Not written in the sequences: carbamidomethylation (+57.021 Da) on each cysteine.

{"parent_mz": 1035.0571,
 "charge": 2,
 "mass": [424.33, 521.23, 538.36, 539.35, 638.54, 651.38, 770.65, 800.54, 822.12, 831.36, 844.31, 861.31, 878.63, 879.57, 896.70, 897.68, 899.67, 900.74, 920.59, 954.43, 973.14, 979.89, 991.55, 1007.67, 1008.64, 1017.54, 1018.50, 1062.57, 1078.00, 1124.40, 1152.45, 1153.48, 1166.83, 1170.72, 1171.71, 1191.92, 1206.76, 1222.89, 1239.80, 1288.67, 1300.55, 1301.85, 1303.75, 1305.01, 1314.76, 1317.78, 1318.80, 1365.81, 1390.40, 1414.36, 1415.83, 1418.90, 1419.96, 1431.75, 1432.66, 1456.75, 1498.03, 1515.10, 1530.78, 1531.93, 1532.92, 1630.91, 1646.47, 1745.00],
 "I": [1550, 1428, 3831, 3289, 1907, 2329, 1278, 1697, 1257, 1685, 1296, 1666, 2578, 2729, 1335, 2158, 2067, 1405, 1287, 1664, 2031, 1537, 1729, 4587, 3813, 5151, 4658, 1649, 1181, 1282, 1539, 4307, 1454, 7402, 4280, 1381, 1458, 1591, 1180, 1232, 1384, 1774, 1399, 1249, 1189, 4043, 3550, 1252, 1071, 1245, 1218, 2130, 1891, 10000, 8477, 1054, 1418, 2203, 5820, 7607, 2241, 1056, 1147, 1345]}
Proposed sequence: VLINVVNFYENLLNNYK, probability 99%
Mods: none; Precursor mass error: +0.2 ppm; Explained intensity: 51%; Bond coverage: 9 of 16; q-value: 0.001; Protein match: Hippurate hydrolase (hipO, A0A0H3K820); Location: 365-381; Taxon: Staphylococcus aureus; Neutral mass: 2068.100 Da; Order taken from the database: V1-V5, N11-L12, N15-K17
Fragment assignments: 424.33 y(3); 538.36 y(4); 638.54 b(6); 651.38 y(5); 878.63 y(7); 899.67 b(8); 900.74 b(8) iso1; 1007.67 y(8); 1062.57 b(9); 1170.72 y(9); 1171.71 y(9) iso1; 1288.67 b(11)-NH3; 1317.78 y(10); 1318.80 y(10) iso1; 1418.90 b(12); 1419.96 b(12) iso1; 1431.75 y(11); 1432.66 y(11) iso1; 1530.78 y(12); 1531.93 b(13); 1532.92 b(13) iso1

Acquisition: The sample originates from Staphylococcus aureus subsp. aureus str. Newman. The sample: strain: Newman; material: cells; medium: chemically defined medium without methionine; treatment: methionine addition after methionine deprivation; dose: 10 mM methionine. Digestion of the proteins employed trypsin. MS2 resolution: low (0.5 m/z tolerance).